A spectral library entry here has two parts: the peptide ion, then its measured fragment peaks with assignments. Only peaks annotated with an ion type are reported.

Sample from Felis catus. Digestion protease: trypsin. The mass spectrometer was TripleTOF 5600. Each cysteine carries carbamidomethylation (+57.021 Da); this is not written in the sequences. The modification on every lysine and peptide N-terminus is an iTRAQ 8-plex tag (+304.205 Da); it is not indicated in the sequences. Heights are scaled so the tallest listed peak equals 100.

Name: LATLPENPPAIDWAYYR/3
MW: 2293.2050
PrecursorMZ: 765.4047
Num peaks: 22
136.077 26 immonium Y
159.094 23 immonium W
169.098 33 int. PA
175.121 33 y1
199.109 23 int. PE-28
227.102 33 int. PE
266.151 15 int. PPA
341.145 39 int. PEN
418.296 84 b1
489.331 61 b2
494.264 17 int. PPAID
572.276 18 y4
572.367 75 b3-18
590.386 60 b3
685.457 24 b4-18
703.463 68 b4
758.359 100 y5
929.568 15 b6
986.483 17 y7
1043.584 21 b7
1154.562 77 y9
1251.618 33 y10
Certainty: 99%